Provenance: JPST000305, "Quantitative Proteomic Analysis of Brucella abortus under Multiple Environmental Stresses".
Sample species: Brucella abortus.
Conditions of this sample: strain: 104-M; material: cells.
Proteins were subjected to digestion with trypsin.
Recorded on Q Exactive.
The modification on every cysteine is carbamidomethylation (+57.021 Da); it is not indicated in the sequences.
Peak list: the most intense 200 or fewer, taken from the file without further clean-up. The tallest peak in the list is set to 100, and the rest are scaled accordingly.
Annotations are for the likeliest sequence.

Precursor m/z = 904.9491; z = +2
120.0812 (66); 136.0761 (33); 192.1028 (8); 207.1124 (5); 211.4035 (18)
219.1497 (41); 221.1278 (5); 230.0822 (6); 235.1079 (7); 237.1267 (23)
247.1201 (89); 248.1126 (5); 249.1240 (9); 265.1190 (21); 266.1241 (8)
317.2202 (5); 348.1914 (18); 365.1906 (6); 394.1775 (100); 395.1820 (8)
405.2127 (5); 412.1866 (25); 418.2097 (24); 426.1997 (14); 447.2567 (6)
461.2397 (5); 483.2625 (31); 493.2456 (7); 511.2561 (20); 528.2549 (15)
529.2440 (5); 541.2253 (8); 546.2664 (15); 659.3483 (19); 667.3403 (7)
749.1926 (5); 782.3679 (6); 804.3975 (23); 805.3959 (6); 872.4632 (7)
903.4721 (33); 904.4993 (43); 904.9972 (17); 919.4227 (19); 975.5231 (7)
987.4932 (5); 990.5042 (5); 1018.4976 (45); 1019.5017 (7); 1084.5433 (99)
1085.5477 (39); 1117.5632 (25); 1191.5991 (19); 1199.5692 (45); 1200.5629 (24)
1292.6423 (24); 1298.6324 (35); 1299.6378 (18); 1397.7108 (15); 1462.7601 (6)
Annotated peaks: 418.2097 = y3+ | 546.2664 = y4+ | 659.3483 = y5+ | 872.4632 = y7+ | 987.4932 = y8+ | 1084.5433 = y9+ | 1199.5692 = y10+ | 1298.6324 = y11+ | 1397.7108 = y12+ | 265.1190 = b2+ | 412.1866 = b3+ | 511.2561 = b4+ | 528.2549 = y4-H2O+ | 529.2440 = y4-NH3+ | 394.1775 = b3-H2O+ | 493.2456 = b4-H2O+ | 804.3975 = b7-H2O+ | 919.4227 = b8-H2O+ | 237.1267 = a2+ | 483.2625 = a4+ | 221.1278 = int(TF-CO) | 249.1240 = int(TF) | 266.1241 = int(QH) | 348.1914 = int(TFV) | 365.1906 = int(QHV) | 426.1997 = int(PDNV) | 461.2397 = int(FVVD) | 667.3403 = int(PDNVIQ) | 120.0812 = immonium F | 136.0761 = immonium Y | 395.1820 = b3-H2O+ iso1 | 805.3959 = b7-H2O+ iso1 | 1085.5477 = y9+ iso1 | 1200.5629 = y10+ iso1 | 1299.6378 = y11+ iso1
Likeliest peptide: YTFVVDPDNVIQHVY
Confidence: 0.99
PTMs: none; Formula: C85H121N19O25; Theoretical neutral mass: 1807.8781 Da; Error: +3.1 ppm; Intensity explained: 65%; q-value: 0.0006; Precursor neutral mass: 1807.884 Da; Specificity: one end was not made by the enzyme; Order not shown by the fragments: Y1-T2, N9-V10, H13-Y15